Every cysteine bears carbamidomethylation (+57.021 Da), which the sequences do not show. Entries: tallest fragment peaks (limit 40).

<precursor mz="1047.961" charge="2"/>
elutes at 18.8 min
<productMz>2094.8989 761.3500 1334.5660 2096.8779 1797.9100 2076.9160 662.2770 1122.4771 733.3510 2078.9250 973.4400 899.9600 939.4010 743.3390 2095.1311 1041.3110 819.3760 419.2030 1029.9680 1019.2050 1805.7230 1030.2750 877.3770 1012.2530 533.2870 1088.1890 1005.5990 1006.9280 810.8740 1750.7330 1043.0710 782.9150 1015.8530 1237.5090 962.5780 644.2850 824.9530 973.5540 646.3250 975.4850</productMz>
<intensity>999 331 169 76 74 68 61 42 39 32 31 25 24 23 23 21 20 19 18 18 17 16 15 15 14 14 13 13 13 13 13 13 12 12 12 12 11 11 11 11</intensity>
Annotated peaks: 2094.90 -> precursor, 761.35 -> b8, 1334.57 -> y12, 662.28 -> b7, 1122.48 -> y10, 733.35 -> a8, 973.44 -> b10, 743.34 -> b8-H2O, 1805.72 -> y17, 1237.51 -> y11
Best hit: AFAEN(deam)GAVPDPNSTDNAEM(ox)K
Confidence: tentative, 55%
Not ruled out: AFAEN(deam)GAVPDP(ox)NSTDNAEMK [doubtful, 30%]
Neutral mass: 2093.907 Da

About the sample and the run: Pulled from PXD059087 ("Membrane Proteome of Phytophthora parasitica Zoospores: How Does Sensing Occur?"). The sample under study is from Phytophthora nicotianae. The study asks which membrane proteins of Phytophthora parasitica zoospores could mediate environmental sensing, and whether they are polarized between flagella and cell body. Flagella and cell bodies were separated by vortexing, enriched for membrane proteins, gel-fractionated into bands and analysed by label-free LC-MS/MS in four biological replicates per fraction. Conditions of this sample: material: zoospore flagella membrane fraction; time: zoospore stage; medium: V8 liquid medium, then 2% water agar for 7 days, zoospores released in water; extract: membrane-enriched (Mem-PER), SDS-PAGE gel band in-gel tryptic digest. The peptides result from digestion with trypsin. Instrument for these spectra: timsTOF Pro.